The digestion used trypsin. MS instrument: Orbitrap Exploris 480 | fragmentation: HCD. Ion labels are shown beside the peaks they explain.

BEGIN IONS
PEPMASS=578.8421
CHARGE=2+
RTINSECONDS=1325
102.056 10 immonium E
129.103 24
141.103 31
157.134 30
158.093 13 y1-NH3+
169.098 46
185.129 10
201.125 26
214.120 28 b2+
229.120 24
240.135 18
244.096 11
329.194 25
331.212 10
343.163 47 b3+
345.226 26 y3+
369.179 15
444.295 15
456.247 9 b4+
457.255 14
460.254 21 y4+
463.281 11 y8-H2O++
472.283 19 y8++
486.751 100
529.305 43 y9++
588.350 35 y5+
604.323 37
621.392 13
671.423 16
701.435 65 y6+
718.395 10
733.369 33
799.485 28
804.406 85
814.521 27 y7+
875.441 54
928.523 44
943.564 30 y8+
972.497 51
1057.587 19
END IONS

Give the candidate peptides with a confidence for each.
VNEILKDIGR
Certainty: confident, 99%

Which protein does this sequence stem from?
Heterodisulfide reductase subunit B (SAMN02745219_00973, A0A1M6DMQ0, Desulfofundulus thermosubterraneus), residues 102 to 111.

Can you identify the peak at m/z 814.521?
The peak at m/z 814.521 belongs to y7+, i.e. the last 7 residues (ILKDIGR), charge 1+.